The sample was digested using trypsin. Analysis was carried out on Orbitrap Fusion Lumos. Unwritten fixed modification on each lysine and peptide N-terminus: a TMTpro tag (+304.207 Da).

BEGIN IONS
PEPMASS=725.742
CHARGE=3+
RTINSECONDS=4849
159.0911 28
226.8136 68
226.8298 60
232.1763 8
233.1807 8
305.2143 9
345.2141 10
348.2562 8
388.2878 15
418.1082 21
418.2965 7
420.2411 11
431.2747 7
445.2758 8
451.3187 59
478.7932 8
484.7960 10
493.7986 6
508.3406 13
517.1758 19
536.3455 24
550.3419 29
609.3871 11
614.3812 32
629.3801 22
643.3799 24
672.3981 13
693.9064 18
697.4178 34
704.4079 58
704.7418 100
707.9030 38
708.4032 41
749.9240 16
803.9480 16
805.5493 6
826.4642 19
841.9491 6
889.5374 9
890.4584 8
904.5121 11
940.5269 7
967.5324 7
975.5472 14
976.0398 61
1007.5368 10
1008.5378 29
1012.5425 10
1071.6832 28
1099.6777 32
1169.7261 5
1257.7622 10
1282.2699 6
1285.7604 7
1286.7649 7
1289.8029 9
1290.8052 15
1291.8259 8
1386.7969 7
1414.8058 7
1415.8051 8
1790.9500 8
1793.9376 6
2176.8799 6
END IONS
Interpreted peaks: y(1)+ +K at 451.3187; y(2)+ +Y at 614.3812; y(4)+ +EM[Oxidation] at 890.4584; b(1)+ +L at 418.2965; b(3)++ +RD at 345.2141; b(5)+ +LS at 889.5374; b(5)++ at 445.2758; b(6)++ +P at 493.7986; b(7)+ +L at 1099.6777; b(7)++ at 550.3419; b(8)+ +W at 1285.7604; b(8)++ at 643.3799; b(9)+ +E at 1414.8058; b(9)++ at 707.9030; y(3)-CH4SO+ at 697.4178; y(4)-CH4SO+ at 826.4642; y(5)-CH4SO+ at 1012.5425; b(3)-NH3+ at 672.3981; b(6)-H2O++ at 484.7960; a(7)+ at 1071.6832; a(8)+ at 1257.7622; a(9)+ at 1386.7969; p-CH4SO+++ at 704.4079; immonium W at 159.0911; tag ion at 305.2143; p-CH4SO+++ isotope at 704.7418; b(9)++ isotope at 708.4032; b(8)+ isotope at 1286.7649; b(9)+ isotope at 1415.8051
Rank 1: LRDLSPLWEM[Oxidation]YK (prob. 0.99)
PTMs: oxidation on M10
Theoretical neutral mass: 2174.2055 Da
Explained intensity: 54%
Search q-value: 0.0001